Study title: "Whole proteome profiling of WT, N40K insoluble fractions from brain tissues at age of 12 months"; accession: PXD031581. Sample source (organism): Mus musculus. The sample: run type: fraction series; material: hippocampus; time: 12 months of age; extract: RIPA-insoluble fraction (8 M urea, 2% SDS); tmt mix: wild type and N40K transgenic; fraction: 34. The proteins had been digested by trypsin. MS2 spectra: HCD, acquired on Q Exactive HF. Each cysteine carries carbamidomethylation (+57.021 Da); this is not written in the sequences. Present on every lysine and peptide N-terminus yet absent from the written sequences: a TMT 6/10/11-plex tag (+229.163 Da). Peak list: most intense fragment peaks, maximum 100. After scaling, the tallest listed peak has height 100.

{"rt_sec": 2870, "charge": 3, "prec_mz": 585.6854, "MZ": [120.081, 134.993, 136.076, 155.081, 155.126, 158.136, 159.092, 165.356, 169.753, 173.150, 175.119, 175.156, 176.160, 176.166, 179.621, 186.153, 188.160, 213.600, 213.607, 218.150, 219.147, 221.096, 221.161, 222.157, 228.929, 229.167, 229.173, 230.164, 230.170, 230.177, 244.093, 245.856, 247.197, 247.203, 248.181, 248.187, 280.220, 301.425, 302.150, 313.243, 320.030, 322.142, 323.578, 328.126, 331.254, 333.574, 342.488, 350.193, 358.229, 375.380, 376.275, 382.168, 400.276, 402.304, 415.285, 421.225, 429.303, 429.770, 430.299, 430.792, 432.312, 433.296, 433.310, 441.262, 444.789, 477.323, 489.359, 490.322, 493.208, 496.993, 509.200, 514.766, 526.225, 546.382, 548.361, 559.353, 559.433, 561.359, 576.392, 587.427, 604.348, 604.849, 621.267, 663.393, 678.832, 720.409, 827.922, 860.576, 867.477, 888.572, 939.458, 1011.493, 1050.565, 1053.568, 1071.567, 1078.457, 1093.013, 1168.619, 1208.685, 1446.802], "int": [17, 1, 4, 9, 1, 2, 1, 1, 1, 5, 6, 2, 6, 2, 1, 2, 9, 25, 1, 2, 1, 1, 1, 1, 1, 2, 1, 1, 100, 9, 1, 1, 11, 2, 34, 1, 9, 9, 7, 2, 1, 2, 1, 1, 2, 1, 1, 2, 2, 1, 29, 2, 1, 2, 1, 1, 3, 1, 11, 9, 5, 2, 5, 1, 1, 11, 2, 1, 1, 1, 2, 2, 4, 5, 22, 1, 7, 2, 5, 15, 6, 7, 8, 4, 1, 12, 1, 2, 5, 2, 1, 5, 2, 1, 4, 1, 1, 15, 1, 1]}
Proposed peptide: KPGFFGDATK (very strong)
PTMs: only the fixed ones; Molecular formula: C74[13C]12H134N15[15N]3O20; Error: +0.5 ppm; Explained intensity: 50%; Backbone bonds with an ion: 8 of 9; Protein: Basement membrane-specific heparan sulfate proteoglycan core protein (Hspg2, Q05793); Protein positions: 796-805; Species: Mus musculus; Specificity: one end was not made by the enzyme; Order not shown by the fragments: G3-F4
Peak annotations: 230.170 (cleaved tag); 376.275 (y1); 548.361 (y3); 120.081 (F immonium); 587.427 (b1); 1168.619 (y9); 720.409 (y5); 477.323 (y2); 621.267 (int(PGFFGD)); 559.433 (a1); 302.150 (int(PGF)); 604.849 (b7^2+ isotope); 604.348 (b7^2+); 867.477 (y6); 1071.567 (y8); 663.393 (y4); 860.576 (a4); 888.572 (b4); 444.789 (b4^2+); 244.093 (int(GDA))